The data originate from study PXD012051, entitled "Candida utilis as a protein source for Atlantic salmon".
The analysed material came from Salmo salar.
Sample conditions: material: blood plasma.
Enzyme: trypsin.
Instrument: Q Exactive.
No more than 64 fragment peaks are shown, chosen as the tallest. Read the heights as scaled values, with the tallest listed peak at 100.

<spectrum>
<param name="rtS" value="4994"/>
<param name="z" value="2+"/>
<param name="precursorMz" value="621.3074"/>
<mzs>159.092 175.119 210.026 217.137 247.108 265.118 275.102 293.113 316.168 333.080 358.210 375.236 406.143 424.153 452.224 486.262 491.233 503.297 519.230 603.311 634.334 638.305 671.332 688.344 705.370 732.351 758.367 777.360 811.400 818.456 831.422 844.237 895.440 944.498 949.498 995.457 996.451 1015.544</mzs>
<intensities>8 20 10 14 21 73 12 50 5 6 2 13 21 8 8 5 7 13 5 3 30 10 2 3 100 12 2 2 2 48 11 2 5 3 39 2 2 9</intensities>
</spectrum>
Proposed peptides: {"EYMIAMQSLR": "firm"}
Chemical formula: C53H88N14O16S2; Monoisotopic mass: 1240.5944 Da; Share of listed intensity explained: 75%; Backbone bonds with an ion: 7 of 9; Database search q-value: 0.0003; Precursor neutral mass: 1240.600 Da; Order not fixed by the main ion series: E1-Y2, S8-L9
Assignments: 175.119 y1, 375.236 y3, 503.297 y4, 634.334 y5, 705.370 y6, 818.456 y7, 949.498 y8, 293.113 b2, 424.153 b3, 358.210 y3-NH3, 688.344 y6-NH3, 275.102 b2-H2O, 406.143 b3-H2O, 519.230 b4-H2O, 265.118 a2, 316.168 internal MIA